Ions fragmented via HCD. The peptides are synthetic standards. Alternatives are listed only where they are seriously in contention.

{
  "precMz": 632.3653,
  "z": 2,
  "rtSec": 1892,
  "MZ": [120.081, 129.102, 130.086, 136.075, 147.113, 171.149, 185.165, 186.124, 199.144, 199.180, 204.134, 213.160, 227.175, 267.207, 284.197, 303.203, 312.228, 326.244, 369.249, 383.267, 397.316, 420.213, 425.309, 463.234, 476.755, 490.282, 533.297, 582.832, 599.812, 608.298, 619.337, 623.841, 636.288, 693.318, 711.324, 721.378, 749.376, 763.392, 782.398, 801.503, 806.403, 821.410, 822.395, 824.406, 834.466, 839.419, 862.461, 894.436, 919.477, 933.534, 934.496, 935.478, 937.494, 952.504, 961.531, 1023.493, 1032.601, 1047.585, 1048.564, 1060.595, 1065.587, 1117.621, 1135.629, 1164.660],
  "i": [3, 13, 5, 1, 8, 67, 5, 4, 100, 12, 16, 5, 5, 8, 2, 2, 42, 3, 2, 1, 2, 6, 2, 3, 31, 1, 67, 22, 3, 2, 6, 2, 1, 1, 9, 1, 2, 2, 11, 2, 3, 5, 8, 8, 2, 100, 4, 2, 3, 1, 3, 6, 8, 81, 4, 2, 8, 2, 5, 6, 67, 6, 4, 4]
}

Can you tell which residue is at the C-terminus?
Lysine, i.e. K.

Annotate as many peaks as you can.
y1-H2O at 129.10; y1-NH3 at 130.09; imm. Y at 136.08; y1 at 147.11; a2 at 171.15; internal VI-CO at 185.17; y2-H2O at 186.12; b2 at 199.14; internal IL-CO at 199.18; y2 at 204.13; internal VI at 213.16; internal IL at 227.18; internal ILG at 284.20; y3 at 303.20; b3 at 312.23; internal VIL at 326.24; internal VILG at 383.27; a4 at 397.32; y7++ at 420.21; b4 at 425.31; y4 at 463.23; y8++ at 476.76; y9++ at 533.30; y10++ at 582.83; y5 at 619.34; y6 at 782.40; b7 at 801.50; y7-NH3 at 822.40; y7 at 839.42; a8 at 933.53; y8-NH3 at 935.48; y8 at 952.50; b8 at 961.53; a9 at 1032.60; y9-NH3 at 1048.56; b9 at 1060.60; y9 at 1065.59; b10 at 1117.62; y10 at 1164.66

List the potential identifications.
1. VVILGYRC(cam)VGK | high

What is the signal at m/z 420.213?
m/z 420.213 is assigned as y7++, that is, the last 7 residues (GYRCVGK), charge 2+.

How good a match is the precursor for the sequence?
theoretical_mz=632.3657; error=-0.7 ppm.

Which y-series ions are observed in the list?
y1, y2, y3, y4, y5, y6, y7, y8, y9 and y10.